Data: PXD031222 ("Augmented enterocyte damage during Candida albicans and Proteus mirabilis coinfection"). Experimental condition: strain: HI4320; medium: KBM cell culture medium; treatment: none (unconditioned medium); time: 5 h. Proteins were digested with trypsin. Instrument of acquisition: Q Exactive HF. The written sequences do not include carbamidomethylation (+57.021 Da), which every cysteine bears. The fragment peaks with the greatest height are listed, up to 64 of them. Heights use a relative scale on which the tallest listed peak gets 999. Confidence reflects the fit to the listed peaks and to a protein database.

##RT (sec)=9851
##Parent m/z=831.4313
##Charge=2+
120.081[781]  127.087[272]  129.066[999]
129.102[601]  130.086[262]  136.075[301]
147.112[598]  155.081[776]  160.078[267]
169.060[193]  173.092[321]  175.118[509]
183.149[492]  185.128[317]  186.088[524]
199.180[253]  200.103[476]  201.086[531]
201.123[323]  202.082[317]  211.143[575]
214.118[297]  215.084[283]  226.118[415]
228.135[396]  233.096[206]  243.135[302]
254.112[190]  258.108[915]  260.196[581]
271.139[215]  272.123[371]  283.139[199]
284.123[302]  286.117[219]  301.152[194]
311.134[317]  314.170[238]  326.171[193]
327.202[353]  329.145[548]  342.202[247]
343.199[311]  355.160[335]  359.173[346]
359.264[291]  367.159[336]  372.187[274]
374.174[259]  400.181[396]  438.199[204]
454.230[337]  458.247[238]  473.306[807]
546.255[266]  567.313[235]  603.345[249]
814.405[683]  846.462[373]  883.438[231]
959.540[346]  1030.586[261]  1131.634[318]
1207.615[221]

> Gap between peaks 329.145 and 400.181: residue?
Observed 71.036, residue mass 71.037, matched to alanine (A).

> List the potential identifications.
GAEAAMTALEMINVLK
Confidence: 99%

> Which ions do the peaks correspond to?
129.066 (b2), 129.102 (y1-H2O), 130.086 (y1-NH3), 147.112 (y1), 254.112 (int(AEA-H2O)), 258.108 (b3), 260.196 (y2), 272.123 (int(AEA)), 301.152 (a4), 311.134 (b4-H2O), 314.170 (int(ALE)), 327.202 (int(INV)), 329.145 (b4), 359.173 (int(MIN)), 359.264 (y3), 372.187 (a5), 374.174 (int(LEM)), 400.181 (b5), 473.306 (y4), 846.462 (y7), 1030.586 (y9), 1131.634 (y10)